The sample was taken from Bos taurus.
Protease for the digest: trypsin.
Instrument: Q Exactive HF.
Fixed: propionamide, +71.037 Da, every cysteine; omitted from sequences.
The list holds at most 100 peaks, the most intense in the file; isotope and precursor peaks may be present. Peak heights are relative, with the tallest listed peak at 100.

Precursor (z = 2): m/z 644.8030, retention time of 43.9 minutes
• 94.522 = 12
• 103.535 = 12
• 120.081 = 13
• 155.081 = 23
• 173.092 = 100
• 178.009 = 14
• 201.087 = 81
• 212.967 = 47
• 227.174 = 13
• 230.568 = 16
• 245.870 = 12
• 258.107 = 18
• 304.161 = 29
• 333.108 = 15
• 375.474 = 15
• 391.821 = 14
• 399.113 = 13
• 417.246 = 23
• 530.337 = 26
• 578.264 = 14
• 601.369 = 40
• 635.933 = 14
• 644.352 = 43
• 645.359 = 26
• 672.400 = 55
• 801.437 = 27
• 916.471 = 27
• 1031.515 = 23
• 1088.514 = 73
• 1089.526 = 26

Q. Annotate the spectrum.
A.
ion	m/z
y2	304.161
y3	417.246
y4	530.337
y5	601.369
y6	672.400
y7	801.437
y8	916.471
y9	1031.515
y10	1088.514
b2	201.087
b3	258.107
a2	173.092
int LL	227.174
y10 iso1	1089.526

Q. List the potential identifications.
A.
1) AEGDDEAALLER - 0.99

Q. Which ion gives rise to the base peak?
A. Peak m/z 173.092 -> a2: the first 2 residues (AE), charge 1+, minus CO.

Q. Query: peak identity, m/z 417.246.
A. The ion y3 accounts for m/z 417.246: the last 3 residues (LER), charge 1+.

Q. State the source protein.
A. L-caldesmon (Q8HYY3), residues 88 to 99; the same sequence is also encoded elsewhere (other genes: 2).

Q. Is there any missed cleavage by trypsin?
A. It has none.